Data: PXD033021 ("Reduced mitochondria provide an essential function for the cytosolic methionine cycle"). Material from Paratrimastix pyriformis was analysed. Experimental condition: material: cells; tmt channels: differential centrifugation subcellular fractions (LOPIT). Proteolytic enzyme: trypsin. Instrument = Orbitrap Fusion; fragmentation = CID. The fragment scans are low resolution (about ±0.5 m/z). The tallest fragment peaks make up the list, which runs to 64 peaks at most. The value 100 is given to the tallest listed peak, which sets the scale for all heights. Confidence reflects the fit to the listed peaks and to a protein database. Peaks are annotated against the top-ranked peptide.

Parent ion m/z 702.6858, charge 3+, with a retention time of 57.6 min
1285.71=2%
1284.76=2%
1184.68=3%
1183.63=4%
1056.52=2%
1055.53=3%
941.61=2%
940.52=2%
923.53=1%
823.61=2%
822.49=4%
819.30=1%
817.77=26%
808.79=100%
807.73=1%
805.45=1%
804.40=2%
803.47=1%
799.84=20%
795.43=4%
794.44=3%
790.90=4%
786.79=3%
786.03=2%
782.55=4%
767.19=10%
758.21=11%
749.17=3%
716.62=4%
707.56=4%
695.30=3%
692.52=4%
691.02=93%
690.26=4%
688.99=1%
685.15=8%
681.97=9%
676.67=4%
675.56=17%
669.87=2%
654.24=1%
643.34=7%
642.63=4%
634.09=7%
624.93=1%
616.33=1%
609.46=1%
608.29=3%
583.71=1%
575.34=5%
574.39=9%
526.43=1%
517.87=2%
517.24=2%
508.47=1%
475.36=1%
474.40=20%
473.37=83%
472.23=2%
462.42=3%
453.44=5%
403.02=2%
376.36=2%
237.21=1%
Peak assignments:
| m/z | ion |
|---|---|
| 808.79 | b14-H2O^2 |
| 473.37 | y2 |
| 817.77 | b14^2 |
| 474.40 | y2 13C |
| 675.56 | y4 |
| 758.21 | b13-H2O^2 |
| 767.19 | b13^2 |
| 574.39 | y3 |
| 575.34 | y3 13C |
| 676.67 | y4 13C |
| 822.49 | y5 |
| 1183.63 | b10 |
| 782.55 | b6 |
| 1184.68 | b10 13C |
| 608.29 | b4 |
| 695.30 | b5 |
| 1055.53 | b9 |
| 940.52 | b8 |
| 804.40 | y5-H2O |
| 1284.76 | b11 |
| 1056.52 | b9 13C |
| 1285.71 | b11 13C |
| 823.61 | y5 13C |
| 941.61 | b8 13C |
| 805.45 | y5-H2O 13C |
| 609.46 | b4 13C |
Leading candidate: (+229.16)-GASYSSGTDQTM(+15.99)TTPK(+229.16) [99%]
PTMs: a TMT 6/10/11-plex tag on the N-terminus, oxidation on M12 and a TMT 6/10/11-plex tag on K16; Precursor error: +0.2 ppm; Explained intensity: 60%; Cleavages seen: 10 of 15; Protein's organism: Paratrimastix pyriformis; Observed mass: 2105.036 Da; Stretches of unproven order: G1-Y4, G7-T8, P15-K16